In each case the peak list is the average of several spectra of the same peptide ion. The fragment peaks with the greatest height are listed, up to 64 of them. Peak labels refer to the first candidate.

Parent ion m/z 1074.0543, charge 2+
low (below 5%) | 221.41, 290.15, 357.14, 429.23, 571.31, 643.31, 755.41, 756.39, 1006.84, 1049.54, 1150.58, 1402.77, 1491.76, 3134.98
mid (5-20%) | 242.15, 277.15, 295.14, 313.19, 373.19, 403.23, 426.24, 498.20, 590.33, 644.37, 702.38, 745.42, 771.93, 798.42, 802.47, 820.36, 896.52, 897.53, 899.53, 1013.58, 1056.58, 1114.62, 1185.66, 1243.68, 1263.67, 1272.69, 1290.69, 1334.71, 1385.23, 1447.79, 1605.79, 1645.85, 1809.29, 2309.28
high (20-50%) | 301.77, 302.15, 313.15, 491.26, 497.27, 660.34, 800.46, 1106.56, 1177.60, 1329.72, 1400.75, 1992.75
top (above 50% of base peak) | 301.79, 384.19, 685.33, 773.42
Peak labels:
491.26	y5
590.33	y6
802.47	y8
1049.54	y10
1106.56	y11
1177.60	y12
1290.69	y13
1605.79	y16
429.23	b4
Likeliest peptide: IVDTLDEALAGC[Carbamidomethyl]SLVVGTSAR
Confidence: 90%
PTMs: carbamidomethylation on C12 | Share of listed intensity explained: 12% | Bond coverage: 9 of 20 | From protein: tRNA (cytidine/uridine-2'-O-)-methyltransferase TrmJ (trmJ, P0AE01) | Organism: Escherichia coli | Residues whose order the peaks leave open: I1-T4, D6-A8, C12-S13, L14-V15, G17-R21

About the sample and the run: organism=Escherichia coli. Fragmentation type: HCD.